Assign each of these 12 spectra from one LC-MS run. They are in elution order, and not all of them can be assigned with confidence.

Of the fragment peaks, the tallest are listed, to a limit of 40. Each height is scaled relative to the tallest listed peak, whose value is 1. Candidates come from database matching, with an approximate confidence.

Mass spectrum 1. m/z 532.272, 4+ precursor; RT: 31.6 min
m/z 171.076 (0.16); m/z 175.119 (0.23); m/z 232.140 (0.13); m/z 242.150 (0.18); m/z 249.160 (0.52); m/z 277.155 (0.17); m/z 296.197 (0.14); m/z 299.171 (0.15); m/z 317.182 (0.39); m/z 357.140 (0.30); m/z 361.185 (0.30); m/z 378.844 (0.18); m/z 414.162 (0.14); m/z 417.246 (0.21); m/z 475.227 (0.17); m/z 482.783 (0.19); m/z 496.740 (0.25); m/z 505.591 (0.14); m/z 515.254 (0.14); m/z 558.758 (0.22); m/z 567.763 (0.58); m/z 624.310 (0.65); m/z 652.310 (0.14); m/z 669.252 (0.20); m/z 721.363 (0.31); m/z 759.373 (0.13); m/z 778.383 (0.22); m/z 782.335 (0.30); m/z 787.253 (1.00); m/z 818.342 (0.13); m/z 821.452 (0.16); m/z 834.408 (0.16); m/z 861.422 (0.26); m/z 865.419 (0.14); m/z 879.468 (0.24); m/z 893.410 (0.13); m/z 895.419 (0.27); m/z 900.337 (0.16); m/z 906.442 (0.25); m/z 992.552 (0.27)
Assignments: 242.150 int GLA; 299.171 y3-H2O; 317.182 y3; 357.140 int P[+15.9949]GAD; 361.185 y7++; 378.844 y12+++; 414.162 int P[+15.9949]GADG; 558.758 y12-H2O++; 567.763 y12++; 624.310 y6; 721.363 y7; 778.383 y8; 879.468 b10; 893.410 y9; 992.552 b11
Suggested sequence: GPQGKP[+15.9949]GLAGLP[+15.9949]GADGPP[+15.9949]GHP[+15.9949]GK - 25% / GP[+15.9949]QGKPGLAGLP[+15.9949]GADGPP[+15.9949]GHP[+15.9949]GK - 10% / another sequence or form - 65%
Localization is not certain.
Neutral mass: 2125.059 Da

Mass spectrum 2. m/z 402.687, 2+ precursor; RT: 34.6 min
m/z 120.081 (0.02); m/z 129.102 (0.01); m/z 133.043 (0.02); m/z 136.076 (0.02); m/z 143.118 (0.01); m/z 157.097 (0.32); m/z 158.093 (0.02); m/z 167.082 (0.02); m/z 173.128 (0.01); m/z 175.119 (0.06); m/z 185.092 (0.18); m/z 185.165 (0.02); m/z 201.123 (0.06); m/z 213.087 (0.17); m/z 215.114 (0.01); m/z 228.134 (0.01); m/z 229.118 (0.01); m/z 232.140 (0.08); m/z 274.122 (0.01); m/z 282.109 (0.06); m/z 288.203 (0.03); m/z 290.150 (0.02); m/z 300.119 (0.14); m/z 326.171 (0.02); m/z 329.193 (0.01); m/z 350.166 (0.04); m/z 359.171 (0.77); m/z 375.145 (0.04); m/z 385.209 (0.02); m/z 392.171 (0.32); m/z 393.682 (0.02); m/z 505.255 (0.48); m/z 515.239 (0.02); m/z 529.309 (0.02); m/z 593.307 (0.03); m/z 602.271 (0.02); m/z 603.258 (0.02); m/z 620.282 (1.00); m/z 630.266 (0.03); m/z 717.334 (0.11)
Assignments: 133.043 immonium C(cam); 157.097 a2; 158.093 y1-NH3; 167.082 b2-H2O; 175.119 y1; 185.092 b2; 201.123 int DL-CO; 213.087 int PD; 215.114 y2-NH3; 229.118 int DL; 232.140 y2; 274.122 int LC[+57.0215]; 282.109 b3-H2O; 300.119 b3; 326.171 int PDL; 350.166 y6-H2O++; 359.171 y6++; 375.145 y3-NH3; 392.171 y3; 393.682 p-H2O++; 505.255 y4; 602.271 y5-H2O; 603.258 y5-NH3; 620.282 y5; 717.334 y6
Suggested sequence: SPDLC[+57.0215]GR - 99%
Cleavages seen: 6 of 6
Neutral mass: 803.359 Da

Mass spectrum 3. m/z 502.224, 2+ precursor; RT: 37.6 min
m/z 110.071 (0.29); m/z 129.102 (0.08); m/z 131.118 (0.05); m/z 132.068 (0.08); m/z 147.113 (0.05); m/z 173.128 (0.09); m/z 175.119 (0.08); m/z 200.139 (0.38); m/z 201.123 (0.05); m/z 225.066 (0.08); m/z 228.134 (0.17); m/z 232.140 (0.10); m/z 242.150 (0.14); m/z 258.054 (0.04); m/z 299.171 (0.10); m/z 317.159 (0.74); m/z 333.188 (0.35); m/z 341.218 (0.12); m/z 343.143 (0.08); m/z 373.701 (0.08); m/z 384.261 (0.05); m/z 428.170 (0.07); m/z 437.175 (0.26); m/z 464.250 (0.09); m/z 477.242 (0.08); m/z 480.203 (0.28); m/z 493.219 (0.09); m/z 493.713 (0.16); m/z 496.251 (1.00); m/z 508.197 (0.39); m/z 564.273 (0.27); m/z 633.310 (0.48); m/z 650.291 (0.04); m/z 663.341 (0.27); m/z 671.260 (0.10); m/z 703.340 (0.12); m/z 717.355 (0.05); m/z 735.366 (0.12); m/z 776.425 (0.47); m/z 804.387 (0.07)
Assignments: 110.071 immonium H; 175.119 y1; 232.140 y2; 258.054 b2; 317.159 y5++; 333.188 y3; 343.143 a3; 373.701 y6++; 480.203 a4; 493.219 p-H2O++; 493.713 p-NH3++; 496.251 y4; 508.197 b4; 633.310 y5; 671.260 b5
Suggested sequence: C[+57.0215]N[-17.0265]IHYTGR - 90%
Cleavages seen: 6 of 7
Neutral mass: 1002.433 Da

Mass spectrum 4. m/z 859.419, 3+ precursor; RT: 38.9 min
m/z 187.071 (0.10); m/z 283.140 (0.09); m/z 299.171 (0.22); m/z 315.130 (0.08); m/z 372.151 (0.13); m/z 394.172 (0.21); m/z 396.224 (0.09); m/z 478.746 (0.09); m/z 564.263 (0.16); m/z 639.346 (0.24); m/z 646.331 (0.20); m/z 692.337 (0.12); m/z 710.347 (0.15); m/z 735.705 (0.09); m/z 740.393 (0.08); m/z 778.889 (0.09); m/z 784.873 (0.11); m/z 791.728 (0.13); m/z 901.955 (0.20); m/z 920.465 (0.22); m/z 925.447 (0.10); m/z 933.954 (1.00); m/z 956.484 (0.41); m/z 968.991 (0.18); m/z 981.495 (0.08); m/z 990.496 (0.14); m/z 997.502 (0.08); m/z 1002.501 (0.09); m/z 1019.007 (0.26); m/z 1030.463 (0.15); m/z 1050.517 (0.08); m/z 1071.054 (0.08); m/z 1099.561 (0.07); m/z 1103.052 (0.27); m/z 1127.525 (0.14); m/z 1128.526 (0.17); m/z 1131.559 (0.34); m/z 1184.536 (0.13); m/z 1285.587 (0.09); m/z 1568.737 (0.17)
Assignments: 187.071 b2; 283.140 int QGP; 299.171 y3-H2O; 315.130 b3; 372.151 b4; 564.263 y11++; 646.331 b14++; 692.337 b8-H2O; 710.347 b8; 784.873 y16++; 901.955 y19-CH4SO++; 925.447 y19-NH3++; 933.954 y19++; 981.495 y20-H2O++; 990.496 y20++; 1019.007 y21++; 1030.463 y10; 1071.054 y23-CH4SO++; 1099.561 y24-CH4SO++; 1103.052 y23++; 1127.525 y11; 1128.526 y11 M+1; 1131.559 y24++; 1184.536 y12; 1285.587 y13; 1568.737 y16
Suggested sequence: GEQGPAGLP[+15.9949]GKP[+15.9949]GLTGPP[+15.9949]GNM[+15.9949]GPQGP[+15.9949]K - 20% / GEQGPAGLP[+15.9949]GKP[+15.9949]GLTGPP[+15.9949]GNM[+15.9949]GP[+15.9949]QGPK - 10% / GEQGPAGLP[+15.9949]GKP[+15.9949]GLTGPP[+15.9949]GNMGP[+15.9949]QGP[+15.9949]K - 5% / another sequence or form - 65%
Localization is not certain.
Neutral mass: 2575.235 Da

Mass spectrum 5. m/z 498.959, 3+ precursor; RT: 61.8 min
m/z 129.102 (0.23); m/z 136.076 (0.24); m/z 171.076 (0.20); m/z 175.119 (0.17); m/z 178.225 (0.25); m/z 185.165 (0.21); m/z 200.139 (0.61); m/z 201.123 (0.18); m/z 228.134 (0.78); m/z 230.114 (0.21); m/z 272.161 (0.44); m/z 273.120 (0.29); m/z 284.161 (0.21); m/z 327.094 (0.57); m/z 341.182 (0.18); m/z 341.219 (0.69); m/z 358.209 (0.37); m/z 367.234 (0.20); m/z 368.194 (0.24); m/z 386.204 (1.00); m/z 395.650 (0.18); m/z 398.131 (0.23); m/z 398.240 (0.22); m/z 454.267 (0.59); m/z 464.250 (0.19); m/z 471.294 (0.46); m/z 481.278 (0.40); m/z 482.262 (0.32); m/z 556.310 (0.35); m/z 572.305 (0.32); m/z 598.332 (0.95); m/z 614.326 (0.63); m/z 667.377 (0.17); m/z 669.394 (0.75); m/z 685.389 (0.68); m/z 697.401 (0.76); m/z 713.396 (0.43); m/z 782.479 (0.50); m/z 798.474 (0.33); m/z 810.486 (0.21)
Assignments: nothing assigned
Suggested sequence: unknown
Neutral mass: 1493.855 Da

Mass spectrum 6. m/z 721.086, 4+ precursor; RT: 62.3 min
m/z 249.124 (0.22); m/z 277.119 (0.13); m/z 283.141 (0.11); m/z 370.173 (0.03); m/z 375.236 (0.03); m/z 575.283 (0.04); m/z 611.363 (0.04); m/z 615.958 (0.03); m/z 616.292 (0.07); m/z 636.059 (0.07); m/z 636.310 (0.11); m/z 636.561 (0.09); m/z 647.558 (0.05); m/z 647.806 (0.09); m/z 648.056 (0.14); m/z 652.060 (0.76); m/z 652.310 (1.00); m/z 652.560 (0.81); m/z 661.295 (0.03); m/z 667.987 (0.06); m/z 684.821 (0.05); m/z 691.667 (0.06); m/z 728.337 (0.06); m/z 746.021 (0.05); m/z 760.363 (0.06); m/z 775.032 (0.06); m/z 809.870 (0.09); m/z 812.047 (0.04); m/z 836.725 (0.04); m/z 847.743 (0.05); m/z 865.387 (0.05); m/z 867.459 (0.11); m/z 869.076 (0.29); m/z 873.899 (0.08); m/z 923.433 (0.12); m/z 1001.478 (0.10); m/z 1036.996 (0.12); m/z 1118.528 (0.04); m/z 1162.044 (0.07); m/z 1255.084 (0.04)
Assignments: 249.124 a2; 277.119 b2; 283.141 int PGQ; 370.173 int PGQS; 375.236 y3; 611.363 y5; 615.958 y15+++; 616.292 y10++; 652.060 y23++++; 652.310 y23++++ M+1; 652.560 y23++++ M+2; 667.987 y17+++; 684.821 y11++; 691.667 y18+++; 728.337 y12++; 746.021 y19+++; 775.032 y20+++; 809.870 y13++; 836.725 y22+++; 865.387 b23+++; 869.076 y23+++; 873.899 y14++; 923.433 y15++; 1001.478 y17++; 1036.996 y18++; 1118.528 y19++; 1162.044 y20++
Suggested sequence: FEPGQSYAGVVQYSHSQM[+15.9949]Q[+0.9840]EHVSLR - 50% / FEPGQSYAGVVQYSHSQ[+0.9840]M[+15.9949]QEHVSLR - 45%
Localization is not certain.
Neutral mass: 2880.315 Da

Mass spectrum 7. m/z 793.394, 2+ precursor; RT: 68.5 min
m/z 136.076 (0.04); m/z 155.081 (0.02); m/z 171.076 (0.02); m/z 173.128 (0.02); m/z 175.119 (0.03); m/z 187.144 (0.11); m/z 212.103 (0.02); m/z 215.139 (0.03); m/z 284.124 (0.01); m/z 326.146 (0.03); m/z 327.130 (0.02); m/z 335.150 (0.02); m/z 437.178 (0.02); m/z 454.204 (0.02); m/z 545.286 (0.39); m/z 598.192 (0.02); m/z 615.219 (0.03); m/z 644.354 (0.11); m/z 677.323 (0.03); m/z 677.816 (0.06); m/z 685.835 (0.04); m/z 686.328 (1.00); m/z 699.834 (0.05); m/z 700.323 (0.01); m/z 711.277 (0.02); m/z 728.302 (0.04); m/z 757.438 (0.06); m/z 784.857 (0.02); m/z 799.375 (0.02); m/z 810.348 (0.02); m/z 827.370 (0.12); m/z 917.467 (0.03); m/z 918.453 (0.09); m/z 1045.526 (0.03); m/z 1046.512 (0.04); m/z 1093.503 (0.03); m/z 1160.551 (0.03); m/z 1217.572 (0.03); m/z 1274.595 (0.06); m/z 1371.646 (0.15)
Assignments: 155.081 int PG; 175.119 y1; 187.144 a2; 212.103 int PGG; 215.139 b2; 326.146 int PGGN; 335.150 y2; 545.286 y4; 615.219 int PGGNQ[+0.9840]C[+57.0215]; 644.354 y5; 677.816 y12-NH3++; 686.328 y12++; 757.438 y6; 917.467 y7; 1046.512 y8; 1160.551 y9; 1217.572 y10; 1274.595 y11; 1371.646 y12
Suggested sequence: TLPGGNQ[+0.9840]C[+57.0215]IVPIC[+57.0215]R - 55% / TLPGGN[+0.9840]QC[+57.0215]IVPIC[+57.0215]R - 45%
Localization is not certain.
Neutral mass: 1584.773 Da

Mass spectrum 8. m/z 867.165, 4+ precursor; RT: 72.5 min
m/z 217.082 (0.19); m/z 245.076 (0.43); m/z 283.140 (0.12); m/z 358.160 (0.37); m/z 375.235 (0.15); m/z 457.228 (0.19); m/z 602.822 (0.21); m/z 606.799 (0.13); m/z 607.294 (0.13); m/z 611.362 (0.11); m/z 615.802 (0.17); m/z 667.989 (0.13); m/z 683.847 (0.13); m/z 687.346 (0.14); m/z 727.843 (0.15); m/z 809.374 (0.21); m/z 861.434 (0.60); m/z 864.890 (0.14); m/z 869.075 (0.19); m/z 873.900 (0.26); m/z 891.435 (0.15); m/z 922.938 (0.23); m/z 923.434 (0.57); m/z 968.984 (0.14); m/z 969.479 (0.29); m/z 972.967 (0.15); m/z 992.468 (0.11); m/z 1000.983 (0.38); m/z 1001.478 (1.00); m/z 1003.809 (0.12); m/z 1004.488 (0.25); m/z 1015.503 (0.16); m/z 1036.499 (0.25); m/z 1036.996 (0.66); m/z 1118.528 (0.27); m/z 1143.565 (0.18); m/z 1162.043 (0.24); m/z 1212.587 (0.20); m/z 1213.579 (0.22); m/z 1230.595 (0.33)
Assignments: 217.082 a2; 245.076 b2; 283.140 int PGQ; 358.160 b3; 375.235 y3; 457.228 b4; 606.799 b11-H2O++; 607.294 b11-NH3++; 611.362 y5; 615.802 b11++; 667.989 y17+++; 727.843 y12++; 809.374 y13++; 861.434 b7; 864.890 y14-H2O++; 869.075 y23+++; 873.900 y14++; 891.435 y15-CH4SO++; 923.434 y15++; 969.479 y17-CH4SO++; 972.967 y16++; 992.468 y17-H2O++; 1001.478 y17++; 1003.809 y26+++; 1015.503 b9; 1036.996 y18++; 1118.528 b20++; 1143.565 b10; 1162.043 b21++; 1212.587 b11-H2O; 1213.579 b11-NH3; 1230.595 b11
Suggested sequence: DELVKFEPGQSYAGVVQ[+0.9840]YSHSQM[+15.9949]QEHVSLR - 90%
Cleavages seen: 18 of 29
Neutral mass: 3464.631 Da

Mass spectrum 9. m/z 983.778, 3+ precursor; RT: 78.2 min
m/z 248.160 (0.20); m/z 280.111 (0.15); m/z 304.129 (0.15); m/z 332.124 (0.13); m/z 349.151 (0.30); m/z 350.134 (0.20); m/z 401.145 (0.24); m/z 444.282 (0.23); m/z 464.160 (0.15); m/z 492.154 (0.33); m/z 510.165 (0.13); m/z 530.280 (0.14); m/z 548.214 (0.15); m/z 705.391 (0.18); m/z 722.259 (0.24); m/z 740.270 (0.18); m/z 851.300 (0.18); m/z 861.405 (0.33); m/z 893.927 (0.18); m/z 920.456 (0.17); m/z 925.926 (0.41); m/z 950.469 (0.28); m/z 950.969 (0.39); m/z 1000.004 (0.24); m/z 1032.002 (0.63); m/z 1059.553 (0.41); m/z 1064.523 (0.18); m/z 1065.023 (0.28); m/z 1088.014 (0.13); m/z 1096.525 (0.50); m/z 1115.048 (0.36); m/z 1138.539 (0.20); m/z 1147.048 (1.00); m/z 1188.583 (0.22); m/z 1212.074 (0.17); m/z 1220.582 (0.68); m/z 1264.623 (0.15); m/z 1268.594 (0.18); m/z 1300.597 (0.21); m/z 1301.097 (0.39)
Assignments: 248.160 y2; 332.124 b3-H2O; 350.134 b3; 444.282 y4; 492.154 b4-H2O; 510.165 b4; 530.280 y10++; 740.270 b6-H2O; 861.405 y15++; 893.927 y16-CH4SO++; 925.926 y16++; 1000.004 y18-CH4SO++; 1032.002 y18++; 1059.553 y10; 1064.523 y19-CH4SO++; 1065.023 y19-CH4SO++ M+1; 1088.014 y19-NH3++; 1096.525 y19++; 1115.048 y20-CH4SO++; 1138.539 y20-NH3++; 1147.048 y20++; 1188.583 y21-CH4SO++; 1212.074 y21-NH3++; 1220.582 y21++; 1268.594 y22-CH4SO++; 1300.597 y22++; 1301.097 y22++ M+1
Suggested sequence: EGYC[+57.0215]FTEVLQ[+0.9840]NM[+15.9949]C[+57.0215]QIGSSNRNPVTK - 75% / EGYC[+57.0215]FTEVLQN[+0.9840]M[+15.9949]C[+57.0215]QIGSSNRNPVTK - 10% / EGYC[+57.0215]FTEVLQNM[+15.9949]C[+57.0215]Q[+0.9840]IGSSNRNPVTK - 5%
Localization is not certain.
Neutral mass: 2948.312 Da

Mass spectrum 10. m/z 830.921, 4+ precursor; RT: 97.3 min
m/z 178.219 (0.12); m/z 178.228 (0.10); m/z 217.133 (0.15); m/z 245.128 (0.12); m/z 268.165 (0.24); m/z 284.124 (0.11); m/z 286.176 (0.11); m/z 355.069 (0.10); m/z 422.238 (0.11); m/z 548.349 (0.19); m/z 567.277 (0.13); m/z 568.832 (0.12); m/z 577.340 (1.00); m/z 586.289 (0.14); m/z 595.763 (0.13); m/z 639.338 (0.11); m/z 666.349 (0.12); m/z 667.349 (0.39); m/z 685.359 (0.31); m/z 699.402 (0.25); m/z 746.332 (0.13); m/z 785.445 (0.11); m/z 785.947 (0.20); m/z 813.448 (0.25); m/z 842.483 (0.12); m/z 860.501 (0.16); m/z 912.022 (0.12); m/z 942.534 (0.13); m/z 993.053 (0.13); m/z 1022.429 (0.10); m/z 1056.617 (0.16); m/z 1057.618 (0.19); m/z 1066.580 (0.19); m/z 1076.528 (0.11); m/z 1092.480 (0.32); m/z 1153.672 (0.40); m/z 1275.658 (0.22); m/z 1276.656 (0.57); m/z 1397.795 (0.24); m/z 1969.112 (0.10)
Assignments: 268.165 int APV; 284.124 b3-NH3; 286.176 int LTA; 422.238 y8-NH3++; 568.832 y11-NH3++; 577.340 y11++; 595.763 b12++; 699.402 y13++; 785.445 y15++; 785.947 y15++ M+1; 860.501 y8; 942.534 y9-NH3; 1022.429 b10; 1056.617 y10; 1057.618 y10 M+1; 1153.672 y11; 1397.795 y13
Suggested sequence: GKN[+0.9840]GGPAYEM[+15.9949]PAFTAELTAPFPPVGAPVKFNK - 55% / GKN[+0.9840]GGP[+15.9949]AYEMPAFTAELTAPFPPVGAPVKFNK - 20% / another sequence or form - 25%
Localization is not certain.
Neutral mass: 3319.655 Da

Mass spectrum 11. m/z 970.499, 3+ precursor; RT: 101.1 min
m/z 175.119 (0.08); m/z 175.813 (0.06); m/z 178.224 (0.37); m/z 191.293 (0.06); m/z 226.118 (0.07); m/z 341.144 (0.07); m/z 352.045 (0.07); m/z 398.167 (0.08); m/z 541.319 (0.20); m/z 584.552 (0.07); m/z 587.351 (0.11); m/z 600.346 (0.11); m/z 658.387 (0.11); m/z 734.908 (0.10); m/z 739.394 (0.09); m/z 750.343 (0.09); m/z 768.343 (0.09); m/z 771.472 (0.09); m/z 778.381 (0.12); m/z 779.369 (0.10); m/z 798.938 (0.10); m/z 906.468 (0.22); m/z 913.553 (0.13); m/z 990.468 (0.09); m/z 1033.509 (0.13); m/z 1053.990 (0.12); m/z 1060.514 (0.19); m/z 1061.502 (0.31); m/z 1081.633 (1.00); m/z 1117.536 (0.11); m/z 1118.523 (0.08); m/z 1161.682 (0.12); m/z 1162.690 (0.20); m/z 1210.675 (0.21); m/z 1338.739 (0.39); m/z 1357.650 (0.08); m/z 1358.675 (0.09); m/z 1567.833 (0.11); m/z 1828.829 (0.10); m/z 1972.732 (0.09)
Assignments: 175.119 y1; 226.118 int AGP; 341.144 int PGAD; 541.319 y11++; 587.351 y5; 658.387 y6; 771.472 y7; 779.369 b7; 913.553 y9; 990.468 b10; 1033.509 a11; 1061.502 b11; 1081.633 y11; 1117.536 b25-H2O++; 1118.523 b12; 1210.675 y12; 1338.739 y14; 1828.829 b20
Suggested sequence: AQ[+0.9840]LQHEAGPGAGPGADLGAEPAAALALLGER - 50% / AQLQ[+0.9840]HEAGPGAGPGADLGAEPAAALALLGER - 30% / another sequence or form - 20%
Localization is not certain.
Neutral mass: 2908.475 Da

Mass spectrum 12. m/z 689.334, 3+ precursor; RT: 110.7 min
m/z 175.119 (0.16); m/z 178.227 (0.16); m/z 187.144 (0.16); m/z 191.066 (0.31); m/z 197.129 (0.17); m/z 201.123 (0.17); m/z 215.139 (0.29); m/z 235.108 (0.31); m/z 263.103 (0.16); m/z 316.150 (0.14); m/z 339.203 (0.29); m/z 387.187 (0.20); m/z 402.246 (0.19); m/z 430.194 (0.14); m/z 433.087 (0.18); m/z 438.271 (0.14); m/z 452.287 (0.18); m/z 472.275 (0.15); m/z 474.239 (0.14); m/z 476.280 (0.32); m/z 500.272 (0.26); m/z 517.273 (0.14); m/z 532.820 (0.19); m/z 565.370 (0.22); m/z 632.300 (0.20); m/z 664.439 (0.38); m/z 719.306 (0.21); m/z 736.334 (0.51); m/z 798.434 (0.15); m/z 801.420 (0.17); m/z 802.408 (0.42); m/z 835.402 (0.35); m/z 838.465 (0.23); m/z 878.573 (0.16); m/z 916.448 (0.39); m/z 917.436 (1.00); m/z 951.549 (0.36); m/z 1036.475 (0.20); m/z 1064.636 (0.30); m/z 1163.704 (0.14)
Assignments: 175.119 y1; 235.108 a2; 263.103 b2; 316.150 int SLD; 402.246 y3; 430.194 int NSLD; 474.239 int VM[+15.9949]NL; 517.273 y4; 632.300 y5; 719.306 b6-NH3; 736.334 b6; 802.408 y7; 835.402 b7; 917.436 y8; 1036.475 b9
Suggested sequence: DFVM[+15.9949]NLVNSLDIGN[+0.9840]DNIR - 98%
Cleavages seen: 10 of 17
Neutral mass: 2064.980 Da

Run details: The sample comes from Homo sapiens. The digesting enzyme was trypsin. Acquisition details: instrument Orbitrap Fusion Lumos, fragmentation HCD.